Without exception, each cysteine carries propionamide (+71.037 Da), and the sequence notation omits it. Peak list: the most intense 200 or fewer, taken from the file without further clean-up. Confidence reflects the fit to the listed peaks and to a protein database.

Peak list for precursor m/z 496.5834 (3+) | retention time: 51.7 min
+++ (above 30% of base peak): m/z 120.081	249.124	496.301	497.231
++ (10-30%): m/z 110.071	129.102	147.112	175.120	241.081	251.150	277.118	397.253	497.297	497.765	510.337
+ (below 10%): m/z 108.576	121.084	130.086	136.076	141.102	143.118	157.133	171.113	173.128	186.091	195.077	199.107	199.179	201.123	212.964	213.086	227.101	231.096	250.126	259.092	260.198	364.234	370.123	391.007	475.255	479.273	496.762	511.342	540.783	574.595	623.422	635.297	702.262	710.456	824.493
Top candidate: FEEEENSLLHLK
Confidence in the match: near certain
Molecular formula: C66H102N16O23 | Calculated mass: 1486.7304 Da | Error: -1.3 ppm | Matched intensity: 50% | Bond coverage: 8 of 11 | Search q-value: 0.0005 | Species: Bos taurus | Measured neutral mass: 1486.728 Da | Order not fixed by the main ion series: F1-E2
Marked peaks: 110.071 immonium H, 120.081 immonium F, 121.084 immonium F M+1, 129.102 y1-H2O, 130.086 y1-NH3, 147.112 y1, 173.128 int(SL-CO), 201.123 int(SL), 231.096 int(EE-CO), 241.081 int(EE-H2O), 249.124 a2, 250.126 a2 M+1, 251.150 int(LH), 259.092 int(EE), 260.198 y2, 277.118 b2, 364.234 int(LLH), 397.253 y3, 510.337 y4, 511.342 y4 M+1, 623.422 y5, 710.456 y6, 824.493 y7

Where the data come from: Taxonomy: Bos taurus. The peptides come from proteins digested with trypsin. Spectra were acquired on Q Exactive HF.